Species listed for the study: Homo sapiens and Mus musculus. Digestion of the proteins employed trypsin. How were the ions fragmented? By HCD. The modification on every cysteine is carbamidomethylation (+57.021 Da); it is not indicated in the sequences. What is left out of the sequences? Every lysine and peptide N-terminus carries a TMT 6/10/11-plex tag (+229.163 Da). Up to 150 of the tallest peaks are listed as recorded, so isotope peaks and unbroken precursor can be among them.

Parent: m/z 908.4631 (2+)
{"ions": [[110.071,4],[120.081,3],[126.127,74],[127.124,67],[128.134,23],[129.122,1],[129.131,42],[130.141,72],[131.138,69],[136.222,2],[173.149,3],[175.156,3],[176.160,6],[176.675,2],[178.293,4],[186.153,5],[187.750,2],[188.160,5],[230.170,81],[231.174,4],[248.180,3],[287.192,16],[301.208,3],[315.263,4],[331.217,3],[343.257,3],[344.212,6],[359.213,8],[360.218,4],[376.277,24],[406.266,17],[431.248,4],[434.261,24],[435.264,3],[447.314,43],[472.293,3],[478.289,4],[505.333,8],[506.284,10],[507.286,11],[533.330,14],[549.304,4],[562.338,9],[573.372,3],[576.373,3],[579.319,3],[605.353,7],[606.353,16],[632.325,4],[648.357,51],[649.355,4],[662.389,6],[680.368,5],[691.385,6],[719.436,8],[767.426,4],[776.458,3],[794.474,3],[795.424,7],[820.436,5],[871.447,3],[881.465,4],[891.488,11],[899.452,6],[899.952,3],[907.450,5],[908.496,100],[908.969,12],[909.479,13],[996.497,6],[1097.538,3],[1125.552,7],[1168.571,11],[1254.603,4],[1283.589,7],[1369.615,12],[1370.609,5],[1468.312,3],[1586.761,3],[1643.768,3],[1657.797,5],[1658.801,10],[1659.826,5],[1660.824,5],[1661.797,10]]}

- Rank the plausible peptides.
  GFVDFNSEEDAK 99%

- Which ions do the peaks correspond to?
  120.081: imm F, 126.127: reporter, 127.124: reporter, 128.134: reporter, 129.131: reporter, 130.141: reporter, 131.138: reporter, 230.170: tag ion, 231.174: tag ion 13C, 287.192: b1, 376.277: y1, 406.266: a2, 434.261: b2, 435.264: b2 13C, 447.314: y2, 505.333: a3, 533.330: b3, 562.338: y3, 648.357: b4, 649.355: b4 13C, 691.385: y4, 767.426: a5, 795.424: b5, 899.452: prec-18(2+), 899.952: prec-18(2+) 13C, 996.497: b7, 1125.552: b8, 1168.571: y8, 1283.589: y9, 1369.615: b10, 1370.609: b10 13C

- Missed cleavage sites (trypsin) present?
  Zero missed sites.